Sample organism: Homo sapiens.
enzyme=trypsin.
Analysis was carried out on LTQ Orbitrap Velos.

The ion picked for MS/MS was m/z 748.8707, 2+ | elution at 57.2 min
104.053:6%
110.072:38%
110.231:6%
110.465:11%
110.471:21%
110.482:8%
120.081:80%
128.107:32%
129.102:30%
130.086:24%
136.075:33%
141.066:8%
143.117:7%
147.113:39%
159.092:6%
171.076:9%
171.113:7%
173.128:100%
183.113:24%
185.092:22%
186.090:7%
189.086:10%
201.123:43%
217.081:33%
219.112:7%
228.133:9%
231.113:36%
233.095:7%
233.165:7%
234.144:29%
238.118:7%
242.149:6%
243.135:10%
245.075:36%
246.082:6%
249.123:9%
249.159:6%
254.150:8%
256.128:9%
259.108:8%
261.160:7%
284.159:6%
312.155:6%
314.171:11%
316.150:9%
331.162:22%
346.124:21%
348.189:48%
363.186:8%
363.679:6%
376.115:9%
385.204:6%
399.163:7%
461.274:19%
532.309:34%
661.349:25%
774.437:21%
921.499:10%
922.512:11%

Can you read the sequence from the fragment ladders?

Converting the precursor at m/z 748.8707 (2+) to neutral mass gives 1495.727 Da.

y ladder, read from the C-terminal end, beginning with water plus a proton (19.018):
y1 147.113: +128.095 = K
y2 234.144: +87.031 = S
y3 348.189: +114.045 = N
y4 461.274: +113.085 = L/I
y5 532.309: +71.035 = A
y6 661.349: +129.040 = E
y7 774.437: +113.088 = L/I
y8 921.499: +147.062 = F
Remainder from the last y ion to MH+: 575.24 = unidentified residues

In the b series, reading runs from the N-terminus and begins at a proton (1.007):
b2 201.123: +200.116 = a gap, perhaps L/I + S, or T + V
b3 316.150: +115.027 = D

Between the cleavages of b 316.150 and y 921.499, by the precursor mass: 260.09 = a gap, perhaps E + M

These steps get as far as (200.116 Da)D(260.09 Da)FLEALNSK, leaving the gaps open. L is written for L/I.

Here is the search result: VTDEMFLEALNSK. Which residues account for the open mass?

200.116: VT, 200.116 by calculation
260.09: EM, 260.083 by calculation
Calculated mass 1495.723 Da; observed 1495.727 Da.

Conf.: firm, 99%
Fragment matches:
173.128  a2+
120.081  immonium F
348.189  y3+
201.123  b2+
147.113  y1+
245.075  internal DE
532.309  y5+
217.081  internal TD
129.102  y1-H2O+
234.144  y2+
661.349  y6+
130.086  y1-NH3+
183.113  b2-H2O+
331.162  y3-NH3+
774.437  y7+
346.124  internal TDE
461.274  y4+
314.171  internal LEA
189.086  internal TD-CO
243.135  internal LE
921.499  y8+
228.133  internal LN
376.115  internal DEM
316.150  b3+
233.165  internal FL-CO
261.160  internal FL
104.053  immonium M